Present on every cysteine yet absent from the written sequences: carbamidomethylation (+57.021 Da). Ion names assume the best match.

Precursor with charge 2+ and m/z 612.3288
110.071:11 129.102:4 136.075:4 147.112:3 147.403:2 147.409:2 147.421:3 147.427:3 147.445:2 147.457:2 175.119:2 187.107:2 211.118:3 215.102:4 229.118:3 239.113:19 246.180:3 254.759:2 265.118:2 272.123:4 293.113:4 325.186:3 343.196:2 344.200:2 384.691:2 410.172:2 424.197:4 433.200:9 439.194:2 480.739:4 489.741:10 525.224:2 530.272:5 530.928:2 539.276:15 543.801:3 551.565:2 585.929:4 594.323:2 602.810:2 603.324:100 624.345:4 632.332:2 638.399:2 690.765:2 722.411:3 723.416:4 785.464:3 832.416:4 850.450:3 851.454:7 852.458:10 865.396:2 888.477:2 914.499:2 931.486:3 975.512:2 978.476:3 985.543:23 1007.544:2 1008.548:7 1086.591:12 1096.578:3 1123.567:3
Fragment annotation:
* 147.112 = y1
* 246.180 = y2
* 638.399 = y6
* 785.464 = y7
* 914.499 = y8
* 985.543 = y9
* 1086.591 = y10
* 543.801 = y10++
* 239.113 = b2
* 439.194 = b4
* 865.396 = b8
* 433.200 = b8++
* 978.476 = b9
* 489.741 = b9++
* 539.276 = b10++
* 129.102 = y1-H2O
* 424.197 = b8-H2O++
* 480.739 = b9-H2O++
* 530.272 = b10-H2O++
* 211.118 = a2
* 603.324 = precursor-H2O++
* 110.071 = imm H
Candidate: HTAEFAAHLVK
Reliability: 99%
PTMs: none
Molecular formula: C56H86N16O15
Theoretical neutral mass: 1222.6459 Da
Bond coverage: 8 of 10

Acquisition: How were the ions fragmented? By HCD. The sample consists of synthetic peptides.